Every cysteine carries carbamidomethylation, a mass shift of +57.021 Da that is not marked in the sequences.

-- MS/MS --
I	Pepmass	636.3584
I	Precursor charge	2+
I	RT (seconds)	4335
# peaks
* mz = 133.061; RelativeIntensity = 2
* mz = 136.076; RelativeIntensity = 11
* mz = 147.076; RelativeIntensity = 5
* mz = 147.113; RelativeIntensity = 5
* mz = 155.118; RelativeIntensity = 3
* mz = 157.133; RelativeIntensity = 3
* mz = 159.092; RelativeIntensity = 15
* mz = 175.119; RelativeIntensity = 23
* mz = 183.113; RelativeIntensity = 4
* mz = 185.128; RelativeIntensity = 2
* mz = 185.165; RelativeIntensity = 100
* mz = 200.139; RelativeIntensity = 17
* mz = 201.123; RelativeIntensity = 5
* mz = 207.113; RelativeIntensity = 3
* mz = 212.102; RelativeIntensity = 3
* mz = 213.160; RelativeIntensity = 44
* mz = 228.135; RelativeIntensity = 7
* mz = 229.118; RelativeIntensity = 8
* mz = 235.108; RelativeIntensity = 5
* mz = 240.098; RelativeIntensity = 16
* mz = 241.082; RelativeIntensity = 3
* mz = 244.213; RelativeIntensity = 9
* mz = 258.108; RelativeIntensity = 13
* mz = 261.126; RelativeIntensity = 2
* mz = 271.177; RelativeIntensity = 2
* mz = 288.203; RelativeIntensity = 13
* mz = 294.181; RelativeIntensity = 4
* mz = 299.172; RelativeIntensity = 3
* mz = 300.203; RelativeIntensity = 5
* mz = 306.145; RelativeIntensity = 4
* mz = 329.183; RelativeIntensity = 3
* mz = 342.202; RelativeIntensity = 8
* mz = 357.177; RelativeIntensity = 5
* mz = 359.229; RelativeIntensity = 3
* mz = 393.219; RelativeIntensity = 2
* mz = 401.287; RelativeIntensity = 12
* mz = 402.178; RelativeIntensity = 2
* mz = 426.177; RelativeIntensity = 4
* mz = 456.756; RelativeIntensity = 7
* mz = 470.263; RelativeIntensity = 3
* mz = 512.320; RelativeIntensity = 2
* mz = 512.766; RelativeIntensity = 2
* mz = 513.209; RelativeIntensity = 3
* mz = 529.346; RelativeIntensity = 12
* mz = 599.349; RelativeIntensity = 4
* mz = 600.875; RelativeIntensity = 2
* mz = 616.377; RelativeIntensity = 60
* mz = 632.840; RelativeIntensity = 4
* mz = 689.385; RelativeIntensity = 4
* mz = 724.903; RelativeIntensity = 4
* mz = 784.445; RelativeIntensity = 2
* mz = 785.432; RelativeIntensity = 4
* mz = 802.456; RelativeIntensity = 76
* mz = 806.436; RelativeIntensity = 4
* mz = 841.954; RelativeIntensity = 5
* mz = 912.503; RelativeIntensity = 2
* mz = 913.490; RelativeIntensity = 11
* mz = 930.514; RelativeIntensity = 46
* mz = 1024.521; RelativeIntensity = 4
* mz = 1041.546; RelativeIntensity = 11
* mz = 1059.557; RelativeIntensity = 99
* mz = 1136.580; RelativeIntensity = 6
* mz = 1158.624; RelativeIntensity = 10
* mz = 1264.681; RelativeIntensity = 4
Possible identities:
1. LVEQWSQLLR 0.99
Mods: none
Error: -0.9 ppm
Intensity explained: 80%
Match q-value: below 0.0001
Protein's organism: Entamoeba histolytica
Precursor neutral mass: 1270.702 Da
Interpreted peaks:
159.092: imm(W)
175.119: y(1)
185.165: a(2)
201.123: internal VE-CO
213.160: b(2)
229.118: internal VE
240.098: internal EQ-H2O
258.108: internal EQ
271.177: y(2)-NH3
288.203: y(2)
329.183: internal SQL
342.202: b(3)
357.177: internal VEQ
393.219: y(6)-NH3++
401.287: y(3)
402.178: internal QWS
456.756: y(7)-H2O++
470.263: b(4)
512.320: y(4)-NH3
529.346: y(4)
599.349: y(5)-NH3
616.377: y(5)
784.445: y(6)-H2O
785.432: y(6)-NH3
802.456: y(6)
912.503: y(7)-H2O
913.490: y(7)-NH3
930.514: y(7)
1041.546: y(8)-H2O
1059.557: y(8)
1158.624: y(9)

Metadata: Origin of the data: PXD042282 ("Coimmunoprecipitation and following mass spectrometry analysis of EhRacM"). The sample was sourced from Entamoeba histolytica HM-1:IMSS. Peptides were produced with trypsin as the protease. Data were collected on Orbitrap Fusion Lumos.